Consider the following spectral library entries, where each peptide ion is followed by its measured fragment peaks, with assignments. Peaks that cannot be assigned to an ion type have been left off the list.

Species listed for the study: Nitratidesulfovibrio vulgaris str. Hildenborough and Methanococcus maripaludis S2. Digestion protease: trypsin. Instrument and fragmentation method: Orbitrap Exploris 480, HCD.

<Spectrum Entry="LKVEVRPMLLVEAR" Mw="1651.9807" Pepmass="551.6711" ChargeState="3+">
<mzs>102.056 175.121 229.123 242.188 246.157 323.246 341.257 375.204 474.269 484.290 513.975 533.829 534.313 542.819 587.354 592.355 647.872 656.877 706.411 770.460 928.533 1067.599</mzs>
<intensities>1 3 1 7 11 1 2 1 2 1 12 1 1 2 2 17 2 26 100 13 6 2</intensities>
<assignment>"immonium E" "y(1)" "y(4)-NH3 2+" "b(2)" "y(2)" "b(3)-H2O" "b(3)" "y(3)" "y(4)" "internal VEVR" "y(13) 3+" "b(9) 2+" "y(9)-NH3 2+" "y(9) 2+" "y(5)" "y(10) 2+" "y(11)-H2O 2+" "y(11) 2+" "y(12) 2+" "y(13) 2+" "y(8)" "y(9)-NH3"</assignment>
</Spectrum>
Confidence: high

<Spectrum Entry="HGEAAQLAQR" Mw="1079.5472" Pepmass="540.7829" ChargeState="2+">
<mzs>110.072 143.081 167.093 175.120 195.089 306.122 324.131 395.165 487.300 532.266 686.398 757.436 886.479 943.500</mzs>
<intensities>100 7 6 24 38 12 13 8 6 18 14 25 37 86</intensities>
<assignment>"immonium H" "internal AA" "a(2)" "y(1)" "b(2)" "b(3)-H2O" "b(3)" "b(4)" "y(4)" "p-NH3 2+" "y(6)" "y(7)" "y(8)" "y(9)"</assignment>
</Spectrum>
Confidence: high

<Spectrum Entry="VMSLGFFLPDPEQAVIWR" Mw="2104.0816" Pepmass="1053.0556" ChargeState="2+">
<mzs>120.081 175.119 203.122 231.117 258.146 295.145 300.139 318.146 352.167 361.200 389.188 405.215 413.224 465.252 474.285 488.256 573.358 605.817 607.330 617.312 635.325 644.387 662.357 754.395 764.391 772.453 782.397 877.468 895.482 998.546 1113.573 1210.627 1323.712 1470.784 1617.855 1618.850 1674.881</mzs>
<intensities>5 4 4 5 2 2 7 7 7 6 2 3 2 5 6 3 2 3 3 4 4 2 3 3 5 4 4 2 2 65 4 100 19 15 3 3 5</intensities>
<assignment>"immonium F" "y(1)" "a(2)" "b(2)" "internal SLG" "internal FF" "b(3)-H2O" "b(3)" "internal GFF" "y(2)" "internal MSLG" "internal SLGF" "b(4)-H2O" "internal LGFF" "y(3)" "b(5)" "y(4)" "y(10) 2+" "a(6)" "b(6)-H2O" "b(6)" "y(5)" "y(11) 2+" "a(7)" "b(7)-H2O" "y(6)" "b(7)" "b(8)-H2O" "b(8)" "y(8)" "y(9)" "y(10)" "y(11)" "y(12)" "y(13)" "y(13) isotope" "y(14)"</assignment>
</Spectrum>
Confidence: high

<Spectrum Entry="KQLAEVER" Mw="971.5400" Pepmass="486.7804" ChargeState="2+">
<mzs>101.071 101.108 158.093 175.120 212.140 214.156 239.151 240.135 242.152 257.162 287.137 304.163 352.236 353.221 370.245 403.232 413.727 477.774 478.266 532.274 603.312 716.397 826.443 827.432 844.456</mzs>
<intensities>4 6 2 19 2 2 12 14 2 7 1 2 3 3 4 9 8 3 22 12 40 100 7 17 69</intensities>
<assignment>"immonium Q" "a(1)" "y(1)-NH3" "y(1)" "b(4)-H2O 2+" "internal QL-CO" "b(2)-H2O" "b(2)-NH3" "internal QL" "b(2)" "y(2)-NH3" "y(2)" "b(3)-H2O" "b(3)-NH3" "b(3)" "y(3)" "y(7)-H2O 2+" "p-H2O 2+" "p-NH3 2+" "y(4)" "y(5)" "y(6)" "y(7)-H2O" "y(7)-NH3" "y(7)"</assignment>
</Spectrum>
Confidence: high